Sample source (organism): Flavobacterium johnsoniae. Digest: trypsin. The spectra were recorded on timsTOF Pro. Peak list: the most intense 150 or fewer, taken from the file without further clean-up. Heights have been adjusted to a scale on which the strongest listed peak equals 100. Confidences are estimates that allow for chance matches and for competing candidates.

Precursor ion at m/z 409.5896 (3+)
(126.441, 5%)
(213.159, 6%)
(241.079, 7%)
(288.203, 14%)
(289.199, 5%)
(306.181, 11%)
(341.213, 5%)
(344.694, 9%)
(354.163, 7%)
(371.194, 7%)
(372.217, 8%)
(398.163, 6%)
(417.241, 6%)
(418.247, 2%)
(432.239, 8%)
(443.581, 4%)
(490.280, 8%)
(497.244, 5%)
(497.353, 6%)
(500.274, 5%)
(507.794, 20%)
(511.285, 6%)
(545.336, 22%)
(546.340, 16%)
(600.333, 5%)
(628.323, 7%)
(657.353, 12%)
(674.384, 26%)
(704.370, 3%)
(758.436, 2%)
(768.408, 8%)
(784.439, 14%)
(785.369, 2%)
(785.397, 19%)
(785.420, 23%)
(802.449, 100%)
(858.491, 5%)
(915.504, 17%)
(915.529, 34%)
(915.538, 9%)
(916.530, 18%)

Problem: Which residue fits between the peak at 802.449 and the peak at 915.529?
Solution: The difference is 113.080, which corresponds to leucine or isoleucine (L/I), residue mass 113.084.

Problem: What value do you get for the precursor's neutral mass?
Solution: 1225.747 Da [(m/z − 1.00728) × 3].

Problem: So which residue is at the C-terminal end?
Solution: Arginine, i.e. R.

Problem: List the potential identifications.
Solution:
1. LVVLQEKEIR: 99%

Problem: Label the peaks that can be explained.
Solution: 802.449 = y6, 915.529 = y7, 674.384 = y5, 785.420 = y6-NH3, 545.336 = y4, 507.794 = y8++, 916.530 = y7 13C, 546.340 = y4 13C, 784.439 = y6-H2O, 288.203 = y2, 657.353 = y5-NH3, 371.194 = int LQE, 213.159 = b2, 417.241 = y3, 500.274 = int EKEI, 418.247 = y3 13C

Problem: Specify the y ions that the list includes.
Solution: y2, y3, y4, y5, y6, y7 and y8.

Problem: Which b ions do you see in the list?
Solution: b2.